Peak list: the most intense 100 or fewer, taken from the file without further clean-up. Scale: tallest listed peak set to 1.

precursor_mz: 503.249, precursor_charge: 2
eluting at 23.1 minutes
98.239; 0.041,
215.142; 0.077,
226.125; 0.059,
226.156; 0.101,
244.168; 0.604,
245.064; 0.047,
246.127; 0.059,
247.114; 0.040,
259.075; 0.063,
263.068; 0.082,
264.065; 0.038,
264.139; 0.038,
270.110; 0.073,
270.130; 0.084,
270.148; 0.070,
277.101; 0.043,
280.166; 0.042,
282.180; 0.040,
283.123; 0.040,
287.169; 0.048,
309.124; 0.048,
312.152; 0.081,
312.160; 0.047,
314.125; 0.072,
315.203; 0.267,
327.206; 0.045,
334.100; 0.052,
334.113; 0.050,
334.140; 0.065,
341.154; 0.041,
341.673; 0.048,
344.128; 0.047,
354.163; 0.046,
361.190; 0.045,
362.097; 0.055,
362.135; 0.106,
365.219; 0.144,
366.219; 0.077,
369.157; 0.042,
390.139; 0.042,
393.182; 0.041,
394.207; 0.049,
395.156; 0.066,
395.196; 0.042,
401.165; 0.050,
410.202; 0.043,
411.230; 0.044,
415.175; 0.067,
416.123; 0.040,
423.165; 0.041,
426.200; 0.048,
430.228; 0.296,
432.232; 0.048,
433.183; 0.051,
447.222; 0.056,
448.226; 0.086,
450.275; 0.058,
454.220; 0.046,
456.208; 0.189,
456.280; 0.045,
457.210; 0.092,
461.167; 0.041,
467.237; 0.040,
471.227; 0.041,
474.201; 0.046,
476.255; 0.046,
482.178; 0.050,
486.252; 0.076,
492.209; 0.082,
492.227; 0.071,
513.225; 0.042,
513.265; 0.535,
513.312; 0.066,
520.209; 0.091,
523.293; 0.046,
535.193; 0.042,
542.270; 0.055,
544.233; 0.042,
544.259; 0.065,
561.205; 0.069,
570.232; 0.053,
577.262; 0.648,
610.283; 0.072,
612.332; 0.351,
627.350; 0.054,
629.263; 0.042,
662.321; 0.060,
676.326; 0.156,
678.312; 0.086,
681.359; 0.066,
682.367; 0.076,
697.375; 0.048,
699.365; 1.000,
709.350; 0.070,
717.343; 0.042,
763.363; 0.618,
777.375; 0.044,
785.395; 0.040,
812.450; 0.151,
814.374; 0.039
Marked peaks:
699.365	y7-64
577.262	y5
763.363	y7
244.168	y2
513.265	y5-64
612.332	y6-64
430.228	y4
315.203	y3
676.326	y6
812.450	y8-64
362.135	int. VM[Oxidation]D
226.156	y2-18
312.152	b3-18
215.142	a2
334.140	int. SVM[Oxidation]
411.230	b4-18
ID: ELSVM[Oxidation]DAPK
Estimated confidence: 99%
Next best: none close
Mods: oxidation on M5
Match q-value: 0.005
Neutral mass: 1004.483 Da

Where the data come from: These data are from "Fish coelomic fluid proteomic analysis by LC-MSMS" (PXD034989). Digestion of the proteins employed trypsin. Instrument: timsTOF Pro.